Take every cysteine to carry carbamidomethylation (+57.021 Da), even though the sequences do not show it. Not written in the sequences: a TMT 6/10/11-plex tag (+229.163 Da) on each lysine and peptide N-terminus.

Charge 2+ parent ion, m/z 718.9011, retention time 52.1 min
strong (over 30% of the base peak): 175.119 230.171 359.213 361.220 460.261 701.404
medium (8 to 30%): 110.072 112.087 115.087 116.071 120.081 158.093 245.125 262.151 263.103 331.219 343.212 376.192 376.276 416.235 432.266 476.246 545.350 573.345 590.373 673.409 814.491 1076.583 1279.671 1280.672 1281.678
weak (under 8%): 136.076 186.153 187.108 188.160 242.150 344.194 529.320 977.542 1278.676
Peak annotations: Imm-R-17 (112.087); Imm-F (120.081); y1-17 (158.093); y1 (175.119); internal-VS (187.108); cleaved tag (230.171); internal-LQ (242.150); y2-17 (245.125); y2 (262.151); internal-FD (263.103); a1 (331.219); y3-18 (343.212); y3-17 (344.194); b1 (359.213); y3 (361.220); a2 (432.266); b2 (460.261); y4 (476.246); a3 (545.350); b3 (573.345); a4 (673.409); b4 (701.404); b5 (814.491); y8 (977.542); b7 (1076.583)
Top hit: ETLQIFDVSR (0.99)
Theoretical neutral mass: 1435.7874 Da
Precursor mass error: +0.2 ppm
Intensity explained: 80%
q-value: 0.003
Protein match: Titin (Ttn, A2ASS6)
Taxon: Mus musculus

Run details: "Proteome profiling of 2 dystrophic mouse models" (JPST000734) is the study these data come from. The sample was sourced from Mus musculus. The enzyme used for digestion was trypsin. The fragmentation method was HCD, and the measurements were made on Q Exactive.